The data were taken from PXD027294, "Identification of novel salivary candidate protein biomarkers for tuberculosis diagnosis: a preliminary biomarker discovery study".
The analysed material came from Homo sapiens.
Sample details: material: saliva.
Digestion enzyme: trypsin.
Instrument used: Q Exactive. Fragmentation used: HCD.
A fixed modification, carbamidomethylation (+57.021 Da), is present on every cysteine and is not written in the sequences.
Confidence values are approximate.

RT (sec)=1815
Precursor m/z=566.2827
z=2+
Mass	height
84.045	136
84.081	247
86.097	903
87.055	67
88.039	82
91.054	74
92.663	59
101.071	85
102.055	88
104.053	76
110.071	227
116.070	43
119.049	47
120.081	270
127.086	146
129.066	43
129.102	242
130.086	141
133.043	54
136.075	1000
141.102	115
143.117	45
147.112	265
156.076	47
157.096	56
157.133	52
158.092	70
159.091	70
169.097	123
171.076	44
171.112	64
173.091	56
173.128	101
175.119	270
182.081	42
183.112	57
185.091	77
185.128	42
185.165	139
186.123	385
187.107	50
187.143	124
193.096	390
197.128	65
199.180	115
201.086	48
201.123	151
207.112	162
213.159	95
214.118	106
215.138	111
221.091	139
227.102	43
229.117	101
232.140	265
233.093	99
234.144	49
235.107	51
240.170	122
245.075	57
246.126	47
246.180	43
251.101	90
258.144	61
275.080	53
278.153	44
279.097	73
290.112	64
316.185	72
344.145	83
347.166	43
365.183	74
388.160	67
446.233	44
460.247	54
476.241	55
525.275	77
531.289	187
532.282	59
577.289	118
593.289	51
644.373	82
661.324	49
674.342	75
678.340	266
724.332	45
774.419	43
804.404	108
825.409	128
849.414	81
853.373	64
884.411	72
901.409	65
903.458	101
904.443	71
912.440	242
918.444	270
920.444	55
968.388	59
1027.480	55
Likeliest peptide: NVNCLALDGR 0.99
PTMs: only the fixed ones | Formula: C45H78N16O16S | Error: +0.5 ppm | Explained intensity: 25% | Bond coverage: 8 of 9 | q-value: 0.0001 | Protein: Quinone oxidoreductase PIG3 (TP53I3, Q53FA7) | Position in protein: 225-234 | Species: Homo sapiens | Observed mass: 1130.551 Da | Residues whose order the peaks leave open: N1-V2
Matched peaks:
- 175.119: y1 +R
- 232.140: y2 +G
- 347.166: y3 +D
- 460.247: y4 +L
- 531.289: y5 +A
- 644.373: y6 +L
- 804.404: y7 +C
- 918.444: y8 +N
- 214.118: b2 +NV
- 158.092: y1-NH3
- 901.409: y8-NH3
- 87.055: a1
- 186.123: a2
- 86.097: L/I immonium
- 88.039: D immonium
- 133.043: C(cam) immonium